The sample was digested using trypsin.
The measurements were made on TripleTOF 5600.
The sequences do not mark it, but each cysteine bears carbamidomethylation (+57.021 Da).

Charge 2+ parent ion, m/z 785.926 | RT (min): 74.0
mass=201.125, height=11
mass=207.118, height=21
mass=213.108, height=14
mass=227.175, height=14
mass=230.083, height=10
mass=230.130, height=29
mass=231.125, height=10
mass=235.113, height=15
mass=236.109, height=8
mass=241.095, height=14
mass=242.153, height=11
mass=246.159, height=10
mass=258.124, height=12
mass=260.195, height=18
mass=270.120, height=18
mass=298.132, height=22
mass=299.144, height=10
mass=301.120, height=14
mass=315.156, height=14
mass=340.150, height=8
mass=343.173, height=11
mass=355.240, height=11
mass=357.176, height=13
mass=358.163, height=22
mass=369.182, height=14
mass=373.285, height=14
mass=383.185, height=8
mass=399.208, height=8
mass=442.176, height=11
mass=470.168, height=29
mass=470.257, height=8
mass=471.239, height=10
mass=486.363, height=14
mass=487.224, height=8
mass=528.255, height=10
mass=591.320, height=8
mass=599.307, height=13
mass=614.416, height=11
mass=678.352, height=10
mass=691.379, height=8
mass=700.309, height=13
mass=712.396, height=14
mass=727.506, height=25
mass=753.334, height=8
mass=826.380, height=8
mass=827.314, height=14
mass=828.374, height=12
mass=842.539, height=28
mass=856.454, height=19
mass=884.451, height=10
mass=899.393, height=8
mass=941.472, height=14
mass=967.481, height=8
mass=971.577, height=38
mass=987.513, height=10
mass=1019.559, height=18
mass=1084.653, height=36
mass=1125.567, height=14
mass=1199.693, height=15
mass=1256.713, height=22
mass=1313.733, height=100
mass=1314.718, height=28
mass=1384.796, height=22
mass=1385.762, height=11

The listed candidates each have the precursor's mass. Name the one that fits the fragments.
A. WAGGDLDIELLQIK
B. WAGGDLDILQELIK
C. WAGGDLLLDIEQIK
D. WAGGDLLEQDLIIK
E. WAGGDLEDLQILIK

Choice E, WAGGDLEDLQILIK. How many b and y ions match? 10 for A, 11 for B, 9 for C, 10 for D and 13 for E.

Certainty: 99%
Annotation: 260.195 y2; 373.285 y3; 486.363 y4; 614.416 y5; 727.506 y6; 842.539 y7; 971.577 y8; 1084.653 y9; 1199.693 y10; 1256.713 y11; 1313.733 y12; 1384.796 y13; 258.124 b2; 230.130 a2; 340.150 internal DLE-18; 357.176 internal DLQ; 358.163 internal DLE